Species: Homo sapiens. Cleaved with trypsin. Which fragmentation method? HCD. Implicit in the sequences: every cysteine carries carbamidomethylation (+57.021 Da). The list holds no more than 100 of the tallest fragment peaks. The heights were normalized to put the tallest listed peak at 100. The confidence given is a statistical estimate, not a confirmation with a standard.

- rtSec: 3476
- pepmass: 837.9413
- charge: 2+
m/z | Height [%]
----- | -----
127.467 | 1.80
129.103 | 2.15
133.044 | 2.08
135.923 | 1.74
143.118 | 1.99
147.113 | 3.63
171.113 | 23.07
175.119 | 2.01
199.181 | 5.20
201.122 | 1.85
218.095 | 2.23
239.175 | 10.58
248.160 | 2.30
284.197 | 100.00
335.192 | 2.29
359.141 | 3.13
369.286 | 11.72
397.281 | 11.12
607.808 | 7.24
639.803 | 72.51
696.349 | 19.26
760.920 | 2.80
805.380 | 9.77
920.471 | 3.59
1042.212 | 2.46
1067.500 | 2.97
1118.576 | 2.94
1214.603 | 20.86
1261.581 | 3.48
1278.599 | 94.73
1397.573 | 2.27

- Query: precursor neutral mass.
  1673.868 Da, which is the difference m/z − 1.00728 multiplied by 2.

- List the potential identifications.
  AVLIPNM[Oxidation]LSEQQSTK, 99%

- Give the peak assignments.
  * 284.20 = b3
* 1278.60 = y11
* 639.80 = y11^2
* 171.11 = b2
* 1214.60 = y11-CH4SO
* 696.35 = y12^2
* 369.29 = a4
* 397.28 = b4
* 607.81 = y11-CH4SO^2
* 147.11 = y1
* 920.47 = y8
* 1261.58 = y11-NH3
* 359.14 = internal PNM[Oxidation]
* 1067.50 = y9
* 248.16 = y2
* 335.19 = y3
* 129.10 = y1-H2O
* 143.12 = a2
* 201.12 = internal LS

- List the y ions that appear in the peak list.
  y1, y2, y3, y8, y9, y11 and y12.

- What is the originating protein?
  Zinc finger protein 518A (ZNF518A, Q6AHZ1), residues 1061 to 1075.

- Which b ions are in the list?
  b2, b3 and b4.

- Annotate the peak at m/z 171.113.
  The peak at m/z 171.113 belongs to b2, i.e. the first 2 residues (AV), charge 1+.